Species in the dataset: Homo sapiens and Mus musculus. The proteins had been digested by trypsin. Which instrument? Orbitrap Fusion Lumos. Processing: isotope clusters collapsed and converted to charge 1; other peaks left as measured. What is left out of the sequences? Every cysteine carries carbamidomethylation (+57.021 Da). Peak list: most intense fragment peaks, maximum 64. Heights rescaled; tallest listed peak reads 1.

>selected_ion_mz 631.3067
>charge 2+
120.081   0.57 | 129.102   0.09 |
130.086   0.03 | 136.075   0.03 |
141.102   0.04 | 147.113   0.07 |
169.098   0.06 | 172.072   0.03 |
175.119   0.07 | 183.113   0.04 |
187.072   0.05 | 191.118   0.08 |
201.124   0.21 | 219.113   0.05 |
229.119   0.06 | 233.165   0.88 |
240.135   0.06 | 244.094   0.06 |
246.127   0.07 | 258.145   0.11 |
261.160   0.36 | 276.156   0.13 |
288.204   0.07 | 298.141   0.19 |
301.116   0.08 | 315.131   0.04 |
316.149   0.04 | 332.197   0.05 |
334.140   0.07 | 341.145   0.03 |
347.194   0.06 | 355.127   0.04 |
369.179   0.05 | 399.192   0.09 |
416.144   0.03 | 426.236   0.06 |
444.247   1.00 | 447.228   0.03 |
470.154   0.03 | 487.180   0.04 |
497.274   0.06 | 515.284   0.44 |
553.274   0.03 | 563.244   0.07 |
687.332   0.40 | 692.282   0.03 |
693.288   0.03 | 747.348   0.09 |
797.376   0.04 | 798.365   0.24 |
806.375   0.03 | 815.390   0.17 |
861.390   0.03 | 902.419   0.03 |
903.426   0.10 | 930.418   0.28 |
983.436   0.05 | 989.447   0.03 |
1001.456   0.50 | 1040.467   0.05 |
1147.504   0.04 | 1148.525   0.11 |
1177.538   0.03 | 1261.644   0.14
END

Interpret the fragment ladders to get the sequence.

Neutral mass 1260.599 Da (precursor m/z 631.3067, 2+).

y-ion ladder, read starting at the C-terminus, from H2O plus a proton (19.018):
y1 147.113: +128.095 = K
y2 276.156: +129.043 = E
y3 347.194: +71.038 = A
y4 444.247: +97.053 = P
y5 515.284: +71.037 = A
y7 687.332: +172.048 = tentatively D + G, order unknown
y8 815.390: +128.058 = Q
y9 930.418: +115.028 = D
y10 1001.456: +71.038 = A
y11 1148.525: +147.069 = F
Last y ion to whole peptide (MH+): 113.08 = L/I

b ions, from the N-terminus, starting at a proton (1.007):
b2 261.160: +260.153 = tentatively F + L/I, order unknown
b3 332.197: +71.037 = A
b4 447.228: +115.031 = D

These steps get as far as LFADQ<gap 172.048>APAEK, leaving the gaps open. Each L may be isoleucine.

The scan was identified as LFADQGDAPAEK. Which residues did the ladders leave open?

The gap of 172.048 is GD, calculated 172.048.
Total: 1260.599 Da calculated, 1260.599 Da from the precursor.

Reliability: 0.99
Matched peaks: 147.113 y1 +K, 276.156 y2 +E, 347.194 y3 +A, 444.247 y4 +P, 515.284 y5 +A, 687.332 y7 +GD, 815.390 y8 +Q, 930.418 y9 +D, 1001.456 y10 +A, 1148.525 y11 +F, 261.160 b2 +LF, 332.197 b3 +A, 447.228 b4 +D, 129.102 y1-H2O, 130.086 y1-NH3, 258.145 y2-H2O, 426.236 y4-H2O, 497.274 y5-H2O, 797.376 y8-H2O, 798.365 y8-NH3, 399.192 y8-H2O++, 983.436 y10-H2O, 233.165 a2, 141.102 int(AP-CO), 169.098 int(AP), 187.072 int(AD), 191.118 int(FA-CO), 219.113 int(FA), 240.135 int(APA), 244.094 int(DQ), 298.141 int(PAE), 301.116 int(DQG), 315.131 int(ADQ), 334.140 int(FAD), 341.145 int(GDAP), 369.179 int(APAE), 416.144 int(DQGD), 120.081 immonium F